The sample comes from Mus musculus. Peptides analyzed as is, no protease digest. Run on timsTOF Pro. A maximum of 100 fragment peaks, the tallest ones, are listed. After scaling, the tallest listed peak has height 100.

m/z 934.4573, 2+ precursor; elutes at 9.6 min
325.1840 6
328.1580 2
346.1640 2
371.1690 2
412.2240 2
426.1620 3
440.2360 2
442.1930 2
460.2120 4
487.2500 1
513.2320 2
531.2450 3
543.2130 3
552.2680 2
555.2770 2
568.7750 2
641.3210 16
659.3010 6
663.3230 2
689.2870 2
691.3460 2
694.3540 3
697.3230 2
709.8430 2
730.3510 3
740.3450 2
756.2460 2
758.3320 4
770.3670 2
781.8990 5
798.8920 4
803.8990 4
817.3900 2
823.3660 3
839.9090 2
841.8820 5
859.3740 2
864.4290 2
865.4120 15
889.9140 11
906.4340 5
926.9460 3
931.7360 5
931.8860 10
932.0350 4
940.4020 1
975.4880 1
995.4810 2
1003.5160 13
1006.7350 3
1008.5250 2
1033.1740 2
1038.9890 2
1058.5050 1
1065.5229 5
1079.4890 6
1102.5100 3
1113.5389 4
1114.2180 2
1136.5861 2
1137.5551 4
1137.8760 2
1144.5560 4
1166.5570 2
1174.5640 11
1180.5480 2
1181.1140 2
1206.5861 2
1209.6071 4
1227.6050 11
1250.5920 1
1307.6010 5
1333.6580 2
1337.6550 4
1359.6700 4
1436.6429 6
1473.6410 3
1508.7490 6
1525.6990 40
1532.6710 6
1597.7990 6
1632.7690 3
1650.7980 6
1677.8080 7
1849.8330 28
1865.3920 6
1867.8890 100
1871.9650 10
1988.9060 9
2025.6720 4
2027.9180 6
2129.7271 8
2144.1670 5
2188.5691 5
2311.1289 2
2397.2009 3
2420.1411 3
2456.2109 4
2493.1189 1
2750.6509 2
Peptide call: GLTAPPGSKEAEAQANQQA
Estimated confidence: fairly confident, 90%
PTMs: none
Elemental formula: C77H126N24O30
Bond coverage: 10 of 18
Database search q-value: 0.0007
Organism: Mus musculus
Residues whose order the peaks leave open: G1-T3, P5-A11
Fragment assignments:
mz,ion
325.1840,b4-H2O
328.1580,y3-H2O
346.1640,y3
460.2120,y4
531.2450,y5
659.3010,y6
730.3510,y7
798.8920,y16++
817.3900,b17-NH3++
859.3740,y8
889.9140,b18++
1209.6071,b13
1337.6550,b14
1525.6990,y15
1632.7690,b17-H2O
1650.7980,b17
1867.8890,parent